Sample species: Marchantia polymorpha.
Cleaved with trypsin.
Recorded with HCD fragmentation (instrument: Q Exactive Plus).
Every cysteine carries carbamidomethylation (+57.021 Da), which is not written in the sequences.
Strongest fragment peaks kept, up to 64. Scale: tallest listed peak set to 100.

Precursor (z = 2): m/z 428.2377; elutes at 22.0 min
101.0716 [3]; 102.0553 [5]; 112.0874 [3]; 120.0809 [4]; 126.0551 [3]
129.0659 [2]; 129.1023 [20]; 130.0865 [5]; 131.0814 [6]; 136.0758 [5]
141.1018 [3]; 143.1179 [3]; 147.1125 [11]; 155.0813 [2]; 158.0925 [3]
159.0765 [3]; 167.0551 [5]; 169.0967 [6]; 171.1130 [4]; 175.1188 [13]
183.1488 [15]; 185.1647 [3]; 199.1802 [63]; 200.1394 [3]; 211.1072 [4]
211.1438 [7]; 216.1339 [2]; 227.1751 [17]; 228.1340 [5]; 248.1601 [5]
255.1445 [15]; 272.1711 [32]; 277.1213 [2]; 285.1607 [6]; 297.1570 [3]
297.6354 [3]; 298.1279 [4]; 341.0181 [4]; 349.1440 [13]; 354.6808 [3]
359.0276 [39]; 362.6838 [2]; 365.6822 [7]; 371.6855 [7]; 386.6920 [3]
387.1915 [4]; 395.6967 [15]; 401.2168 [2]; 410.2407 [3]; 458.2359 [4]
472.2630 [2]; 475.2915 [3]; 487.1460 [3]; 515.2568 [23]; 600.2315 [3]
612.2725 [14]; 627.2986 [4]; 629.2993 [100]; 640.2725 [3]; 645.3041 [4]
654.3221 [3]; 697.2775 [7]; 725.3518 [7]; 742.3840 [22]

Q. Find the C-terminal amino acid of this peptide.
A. R, arginine.

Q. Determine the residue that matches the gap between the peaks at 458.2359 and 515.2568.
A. Gap: 57.0209 | Match: glycine (G) | Residue mass: 57.0215

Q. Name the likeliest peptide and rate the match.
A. ILNGGEPR
Posterior probability: 99%

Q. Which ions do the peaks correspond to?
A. 102.0553 = imm E; 112.0874 = imm R-NH3; 158.0925 = y1-NH3; 175.1188 = y1; 199.1802 = a2; 200.1394 = int LN-CO; 227.1751 = b2; 228.1340 = int LN; 255.1445 = y2-NH3; 272.1711 = y2; 401.2168 = y3; 458.2359 = y4; 515.2568 = y5; 612.2725 = y6-NH3; 629.2993 = y6; 725.3518 = y7-NH3; 742.3840 = y7